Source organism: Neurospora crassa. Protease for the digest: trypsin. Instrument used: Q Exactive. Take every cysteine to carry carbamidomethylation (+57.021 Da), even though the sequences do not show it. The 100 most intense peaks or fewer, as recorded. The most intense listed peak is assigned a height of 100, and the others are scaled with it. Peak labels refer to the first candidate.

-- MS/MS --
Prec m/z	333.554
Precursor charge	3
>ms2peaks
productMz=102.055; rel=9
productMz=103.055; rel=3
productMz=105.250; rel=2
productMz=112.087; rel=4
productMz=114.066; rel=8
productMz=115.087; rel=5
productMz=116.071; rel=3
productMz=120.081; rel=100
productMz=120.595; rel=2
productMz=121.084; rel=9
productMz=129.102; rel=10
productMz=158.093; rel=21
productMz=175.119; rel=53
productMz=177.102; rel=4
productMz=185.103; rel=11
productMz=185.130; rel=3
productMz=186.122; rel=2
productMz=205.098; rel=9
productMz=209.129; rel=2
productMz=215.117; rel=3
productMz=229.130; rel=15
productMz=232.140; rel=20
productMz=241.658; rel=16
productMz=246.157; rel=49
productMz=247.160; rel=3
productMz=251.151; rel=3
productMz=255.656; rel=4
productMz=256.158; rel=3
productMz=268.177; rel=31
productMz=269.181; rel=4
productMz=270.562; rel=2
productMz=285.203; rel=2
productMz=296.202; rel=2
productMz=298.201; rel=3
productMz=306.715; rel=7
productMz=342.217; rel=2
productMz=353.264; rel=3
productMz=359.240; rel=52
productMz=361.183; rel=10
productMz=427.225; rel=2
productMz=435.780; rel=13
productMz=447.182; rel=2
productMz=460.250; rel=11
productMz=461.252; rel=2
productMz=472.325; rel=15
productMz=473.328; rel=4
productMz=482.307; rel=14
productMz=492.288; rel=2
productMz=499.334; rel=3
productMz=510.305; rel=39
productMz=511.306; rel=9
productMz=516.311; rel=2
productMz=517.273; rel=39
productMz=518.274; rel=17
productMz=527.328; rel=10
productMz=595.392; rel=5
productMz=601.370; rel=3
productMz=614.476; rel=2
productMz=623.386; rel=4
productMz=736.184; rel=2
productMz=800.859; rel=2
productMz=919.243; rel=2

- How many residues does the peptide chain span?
  8 amino acid residues.

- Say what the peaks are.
  y1 at 175.12, y2 at 246.16, y3 at 359.24, y4 at 472.33, y5 at 601.37, y7++ at 435.78, b2 at 285.20, b4 at 527.33, y1-NH3 at 158.09, y2-NH3 at 229.13, y3-NH3 at 342.22, b2-NH3 at 268.18, b4-NH3 at 510.31, b4-NH3++ at 255.66, b5-NH3 at 623.39, a4 at 499.33, int. IA at 185.13, imm(E) at 102.06, imm(R-NH3) at 112.09, y2 isotope at 247.16, b4-NH3++ isotope at 256.16, b2-NH3 isotope at 269.18, y4 isotope at 473.33, b4-NH3 isotope at 511.31

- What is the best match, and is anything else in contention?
  KRIEIIAR 99%

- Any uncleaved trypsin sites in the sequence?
  It contains 2, located after K1 and R2.